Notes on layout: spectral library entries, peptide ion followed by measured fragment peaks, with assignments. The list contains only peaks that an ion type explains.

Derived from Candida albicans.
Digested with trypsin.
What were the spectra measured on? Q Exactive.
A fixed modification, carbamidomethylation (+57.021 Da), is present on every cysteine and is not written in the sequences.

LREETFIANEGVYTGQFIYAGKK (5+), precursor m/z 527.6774
- 235.108  0.068 internal-YA
- 237.124  0.124 internal-YT-CO
- 265.119  0.084 internal-YT
- 332.231  0.114 y3
- 403.267  0.146 y4
- 469.261  0.076 y8-NH3^2
- 506.279  0.092 y9^2
- 556.807  0.126 y10^2
- 566.330  0.430 y5
- 629.324  0.484 b5
- 679.412  0.297 y6
- 748.395  0.200 a6
- 758.380  0.092 b6-H2O
- 776.391  1.000 b6
- 826.484  0.501 y7
- 889.484  0.403 b7
- 960.515  0.420 b8
- 1011.558  0.542 y9
- 1112.600  0.124 y10
- 1260.637  0.133 b11
- 1275.676  0.398 y11
P(correct): 99%